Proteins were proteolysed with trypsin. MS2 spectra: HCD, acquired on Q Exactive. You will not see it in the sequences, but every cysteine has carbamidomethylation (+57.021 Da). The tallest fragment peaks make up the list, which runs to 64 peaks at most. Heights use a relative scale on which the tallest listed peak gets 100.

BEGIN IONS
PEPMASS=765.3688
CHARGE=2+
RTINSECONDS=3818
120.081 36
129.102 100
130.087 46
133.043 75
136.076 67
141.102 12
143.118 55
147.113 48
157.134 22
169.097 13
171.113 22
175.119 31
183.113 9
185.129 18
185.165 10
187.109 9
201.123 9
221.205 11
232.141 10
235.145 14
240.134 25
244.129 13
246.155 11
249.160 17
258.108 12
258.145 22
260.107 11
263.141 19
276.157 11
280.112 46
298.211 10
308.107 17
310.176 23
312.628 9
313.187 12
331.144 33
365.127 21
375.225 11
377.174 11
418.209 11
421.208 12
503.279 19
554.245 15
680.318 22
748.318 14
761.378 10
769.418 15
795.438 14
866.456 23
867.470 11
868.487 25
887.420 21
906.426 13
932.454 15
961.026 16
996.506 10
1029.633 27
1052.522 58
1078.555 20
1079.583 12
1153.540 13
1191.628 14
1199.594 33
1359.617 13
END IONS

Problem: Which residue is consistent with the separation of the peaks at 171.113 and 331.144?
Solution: The gap equals 160.031 and corresponds to cysteine (C) with carbamidomethylation, which has a residue mass of 160.031.

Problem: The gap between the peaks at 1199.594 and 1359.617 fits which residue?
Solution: Difference 160.023, in line with cysteine (C) with carbamidomethylation (residue mass 160.031).

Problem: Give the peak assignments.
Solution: imm(F) (120.081) | y1-H2O (129.102) | y1-NH3 (130.087) | imm(C(cam)) (133.043) | imm(Y) (136.076) | a2 (143.118) | y1 (147.113) | b2 (171.113) | internal GEA (258.108) | y2 (310.176) | b3 (331.144) | internal CFG (365.127) | y3-H2O (421.208) | y4 (554.245) | y11(2+) (680.318) | y7 (866.456) | y9 (1052.522) | y10 (1199.594) | y11 (1359.617)

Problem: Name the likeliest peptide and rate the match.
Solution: AVCFGEALKDEYK
Confidence in the match: firm

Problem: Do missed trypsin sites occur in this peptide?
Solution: It contains 1, located after K9.

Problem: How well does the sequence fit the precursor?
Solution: Expected m/z 765.3689; deviation -0.1 ppm.

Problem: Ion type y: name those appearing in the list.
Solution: y1, y2, y4, y7, y9, y10 and y11.

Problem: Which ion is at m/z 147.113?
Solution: m/z 147.113 is assigned as y1, that is, the last residue (K), charge 1+.